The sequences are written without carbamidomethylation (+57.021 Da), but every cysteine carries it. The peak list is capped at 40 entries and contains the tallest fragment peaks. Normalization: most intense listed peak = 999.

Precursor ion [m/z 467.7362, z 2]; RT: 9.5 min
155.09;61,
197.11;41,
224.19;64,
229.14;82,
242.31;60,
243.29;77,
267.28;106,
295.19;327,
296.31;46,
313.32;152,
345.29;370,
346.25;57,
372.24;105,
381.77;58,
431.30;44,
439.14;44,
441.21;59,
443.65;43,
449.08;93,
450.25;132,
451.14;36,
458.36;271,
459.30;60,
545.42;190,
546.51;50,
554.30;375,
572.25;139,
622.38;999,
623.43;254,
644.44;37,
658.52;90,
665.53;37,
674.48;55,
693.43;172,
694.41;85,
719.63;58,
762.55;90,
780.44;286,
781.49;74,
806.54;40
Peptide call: GPSAPFSSGK (prob. 99%)
Calculated mass: 933.4556 Da | Error: +2.4 ppm | Intensity explained: 49% | Backbone bonds with an ion: 4 of 9 | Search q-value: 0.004
Matched peaks: 155.09 [b2], 224.19 [b3-H2O], 242.31 [b3], 295.19 [b4-H2O], 313.32 [b4], 381.77 [y8-H2O^2], 622.38 [y6], 623.43 [y6 13C], 644.44 [b7], 693.43 [y7], 694.41 [y7 13C], 780.44 [y8], 781.49 [y8 13C]

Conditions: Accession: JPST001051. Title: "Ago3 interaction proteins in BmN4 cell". The sample analysed here came from Bombyx mori. Sample details: strain: BmN4; material: cell lysate; extract: anti-Ago3 immunoprecipitate. Peptides were generated by digestion with trypsin. Data were collected with CID fragmentation on LTQ Orbitrap Velos. Expect fragment mass errors of up to 0.5 m/z.